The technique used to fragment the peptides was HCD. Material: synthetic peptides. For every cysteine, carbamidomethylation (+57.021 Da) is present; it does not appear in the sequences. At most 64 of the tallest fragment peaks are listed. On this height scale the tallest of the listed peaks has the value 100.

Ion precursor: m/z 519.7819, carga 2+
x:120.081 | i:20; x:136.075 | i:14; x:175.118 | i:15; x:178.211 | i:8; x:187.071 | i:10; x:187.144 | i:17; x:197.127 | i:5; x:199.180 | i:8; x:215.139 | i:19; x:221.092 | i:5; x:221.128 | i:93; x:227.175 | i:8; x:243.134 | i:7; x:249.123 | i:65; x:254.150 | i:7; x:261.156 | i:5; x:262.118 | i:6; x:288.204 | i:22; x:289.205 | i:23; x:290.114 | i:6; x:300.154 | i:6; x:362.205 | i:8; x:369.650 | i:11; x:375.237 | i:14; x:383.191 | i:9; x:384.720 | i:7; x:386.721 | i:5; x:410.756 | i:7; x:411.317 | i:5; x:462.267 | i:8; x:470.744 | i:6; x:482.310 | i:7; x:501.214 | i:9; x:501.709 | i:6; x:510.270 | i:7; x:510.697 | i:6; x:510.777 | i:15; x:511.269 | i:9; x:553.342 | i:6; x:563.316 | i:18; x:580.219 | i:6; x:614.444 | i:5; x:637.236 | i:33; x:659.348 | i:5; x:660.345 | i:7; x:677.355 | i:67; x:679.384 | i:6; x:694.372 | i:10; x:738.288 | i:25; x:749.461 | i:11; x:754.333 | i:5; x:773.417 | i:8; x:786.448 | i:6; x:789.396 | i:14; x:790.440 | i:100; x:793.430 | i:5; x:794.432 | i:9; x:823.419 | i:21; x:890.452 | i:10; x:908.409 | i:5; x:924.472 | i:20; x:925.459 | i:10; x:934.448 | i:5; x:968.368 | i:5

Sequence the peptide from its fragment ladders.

The precursor has m/z 519.7819 and charge 2+, which gives a neutral mass of 1037.549 Da.

Starting from water plus a proton (19.018), the y series reads from the C-terminus:
y1 175.118: +156.100 = R
y2 288.204: +113.086 = L/I
y3 375.237: +87.033 = S
y4 462.267: +87.030 = S
y5 563.316: +101.049 = T
y6 677.355: +114.039 = N
y7 790.440: +113.085 = L/I
How far from the last y ion to MH+? 248.12 = possibly F + T

Take a proton (1.007) as the start and read the b series from the N-terminus:
b2 249.123: +248.116 = possibly F + T
b3 362.205: +113.082 = L/I

These steps get as far as <248.116>LNTSSLR, leaving the gaps open. Read L as L or I.

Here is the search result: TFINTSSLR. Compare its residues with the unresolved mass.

248.116 Da is TF, whose residues add up to 248.116.
Its calculated mass is 1037.551 Da, and the precursor gives 1037.549.

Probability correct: 99%
Annotation:
y7	790.440
a2	221.128
y6	677.355
b2	249.123
y2	288.204
imm F	120.081
y5	563.316
prec-18^2	510.777
y1	175.118
y3	375.237
prec-17^2	511.269
y4	462.267
y7-17	773.417
b3	362.205
y6-18	659.348
y7-18^2	386.721